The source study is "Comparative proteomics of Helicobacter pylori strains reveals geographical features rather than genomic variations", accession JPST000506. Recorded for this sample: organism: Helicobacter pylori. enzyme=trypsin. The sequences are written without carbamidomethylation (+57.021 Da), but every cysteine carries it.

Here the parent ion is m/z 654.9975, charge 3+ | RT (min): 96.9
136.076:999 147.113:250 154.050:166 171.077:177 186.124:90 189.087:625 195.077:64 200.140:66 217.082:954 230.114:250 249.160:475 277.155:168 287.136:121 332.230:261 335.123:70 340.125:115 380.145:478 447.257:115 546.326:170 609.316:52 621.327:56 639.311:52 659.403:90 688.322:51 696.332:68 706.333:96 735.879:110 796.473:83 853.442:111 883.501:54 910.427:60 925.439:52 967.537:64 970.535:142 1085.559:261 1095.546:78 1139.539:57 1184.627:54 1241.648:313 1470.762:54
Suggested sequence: SEYITQGVDSSHIVDGKK
Posterior probability: 0.99
Elemental formula: C84H135N23O31
Theoretical neutral mass: 1961.9694 Da
Precursor error: +0.6 ppm
Residues whose order the peaks leave open: S1-E2, T5-Q6, G16-K17
Peak annotations:
136.076 999 immonium Y
147.113 250 y(1)
154.050 166 unknown
171.077 177 unknown
186.124 90 GK internal
189.087 625 a(2)
195.077 64 unknown
200.140 66 unknown
217.082 954 b(2)
230.114 250 TQ internal
249.160 475 YI-CO internal
277.155 168 YI internal
287.136 121 TQG internal
332.230 261 y(3)
335.123 70 unknown
340.125 115 unknown
380.145 478 b(3)
447.257 115 y(4)
546.326 170 y(5)
609.316 52 unknown
621.327 56 y(12)++
639.311 52 unknown
659.403 90 y(6)
688.322 51 unknown
696.332 68 unknown
706.333 96 unknown
735.879 110 y(14)++
796.473 83 y(7)
853.442 111 unknown
883.501 54 y(8)
910.427 60 unknown
925.439 52 unknown
967.537 64 unknown
970.535 142 y(9)
1085.559 261 y(10)
1095.546 78 unknown
1139.539 57 unknown
1184.627 54 y(11)
1241.648 313 y(12)
1470.762 54 y(14)